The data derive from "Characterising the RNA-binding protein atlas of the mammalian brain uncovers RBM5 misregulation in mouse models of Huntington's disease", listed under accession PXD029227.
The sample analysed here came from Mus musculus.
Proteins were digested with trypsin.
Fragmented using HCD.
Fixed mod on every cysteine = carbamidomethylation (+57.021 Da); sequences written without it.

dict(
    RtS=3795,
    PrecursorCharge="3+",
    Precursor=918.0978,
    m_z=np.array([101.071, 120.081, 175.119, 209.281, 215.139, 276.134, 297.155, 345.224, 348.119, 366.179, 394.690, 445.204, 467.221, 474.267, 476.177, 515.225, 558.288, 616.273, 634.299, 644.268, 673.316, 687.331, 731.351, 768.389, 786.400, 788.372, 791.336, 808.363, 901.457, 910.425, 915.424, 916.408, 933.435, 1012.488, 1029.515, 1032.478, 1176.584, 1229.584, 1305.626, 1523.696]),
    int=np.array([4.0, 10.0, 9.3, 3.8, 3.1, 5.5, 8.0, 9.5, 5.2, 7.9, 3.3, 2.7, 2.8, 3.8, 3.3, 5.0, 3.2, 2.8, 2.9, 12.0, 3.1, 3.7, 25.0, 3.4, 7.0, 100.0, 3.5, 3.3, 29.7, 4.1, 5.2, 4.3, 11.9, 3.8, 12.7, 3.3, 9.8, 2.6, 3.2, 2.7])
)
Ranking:
1. ITGTNAEVM[+15.9949]PAQW[+31.9898]EFQIGPCEGIR	probable
Modified residues: oxidation on M9 and dioxidation on W13; Calculated monoisotopic mass: 2751.2633 Da; Mass error: +3.0 ppm; Bond coverage: 16 of 23; Protein match: Glutamine synthetase (Glul, P15105); Protein positions: 190-213; Observed mass: 2751.272 Da
Explained peaks:
- 101.071: imm. Q
- 120.081: imm. F
- 175.119: y1
- 215.139: b2
- 276.134: internal-FQ
- 297.155: internal-PAQ
- 345.224: y3
- 348.119: internal-W[+31.9898]E
- 366.179: y6^2+
- 394.690: y7^2+
- 474.267: y4
- 476.177: internal-QW[+31.9898]E
- 515.225: internal-PAQW[+31.9898]
- 558.288: b6
- 634.299: y5
- 644.268: internal-PAQW[+31.9898]E
- 687.331: b7
- 731.351: y6
- 768.389: b8-H2O
- 786.400: b8
- 788.372: y7
- 791.336: internal-PAQW[+31.9898]EF
- 901.457: y8
- 910.425: y15^2+
- 915.424: b9-H2O
- 916.408: b9-NH3
- 933.435: b9
- 1029.515: y9
- 1176.584: y10
- 1229.584: b12
- 1305.626: y11
- 1523.696: y12